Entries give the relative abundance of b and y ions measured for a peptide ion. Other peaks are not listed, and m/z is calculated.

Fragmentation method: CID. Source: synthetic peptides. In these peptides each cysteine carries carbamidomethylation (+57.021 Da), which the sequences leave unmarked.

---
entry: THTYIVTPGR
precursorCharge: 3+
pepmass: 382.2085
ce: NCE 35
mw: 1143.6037
mass_to_charge: [120.06, 165.10, 215.62, 232.14, 239.11, 265.16, 308.66, 329.19, 358.19, 408.72, 430.24, 485.75, 503.22, 529.31, 616.31, 715.38, 816.43]
abundance: [0.04, 0.12, 0.17, 0.03, 0.05, 0.13, 0.05, 0.57, 0.63, 1.00, 0.65, 0.02, 0.10, 0.11, 0.32, 0.13, 0.05]
ann: ["b2^2", "y3^2", "y4^2", "y2", "b2", "y5^2", "b5^2", "y3", "b6^2", "b7^2", "y4", "b9^2", "b4", "y5", "b5", "b6", "b7"]

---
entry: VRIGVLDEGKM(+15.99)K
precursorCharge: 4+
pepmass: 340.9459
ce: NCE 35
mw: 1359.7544
mass_to_charge: [213.64, 240.14, 241.78, 256.18, 263.18, 279.48, 304.66, 312.50, 319.72, 331.51, 362.17, 369.26, 377.23, 418.71, 421.24, 426.28, 441.76, 468.25, 496.76, 525.35, 553.30]
abundance: [0.04, 0.11, 0.02, 0.09, 0.13, 0.26, 0.07, 0.06, 0.03, 0.03, 0.22, 0.08, 0.02, 1.00, 0.29, 0.21, 0.02, 0.17, 0.07, 0.12, 0.02]
ann: ["b4^2", "y4^2", "y6^3", "b2", "b5^2", "y7^3", "y5^2", "y8^3", "b6^2", "y9^3", "y6^2", "b3", "b7^2", "y7^2", "y11^3", "b4", "b8^2", "y8^2", "y9^2", "b5", "y10^2"]

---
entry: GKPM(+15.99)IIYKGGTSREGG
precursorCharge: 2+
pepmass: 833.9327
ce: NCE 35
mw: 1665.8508
mass_to_charge: [505.24, 531.29, 543.30, 562.79, 606.28, 619.33, 656.38, 663.31, 692.85, 703.38, 720.33, 741.37, 767.91, 796.42, 805.42, 819.44, 848.42, 947.54, 1011.49, 1061.58, 1124.57, 1237.65, 1481.74]
abundance: [0.03, 0.03, 0.02, 0.03, 0.02, 0.03, 0.06, 0.07, 0.02, 0.05, 0.28, 1.00, 0.06, 0.04, 0.03, 0.04, 0.13, 0.04, 0.25, 0.01, 0.16, 0.05, 0.02]
ann: ["y5", "b10^2", "b5", "y11^2", "y6", "y12^2", "b6", "y7", "y13^2", "b13^2", "y8", "y14^2", "b14^2", "b15^2", "y15^2", "b7", "y9", "b8", "y10", "b10", "y11", "y12", "y14"]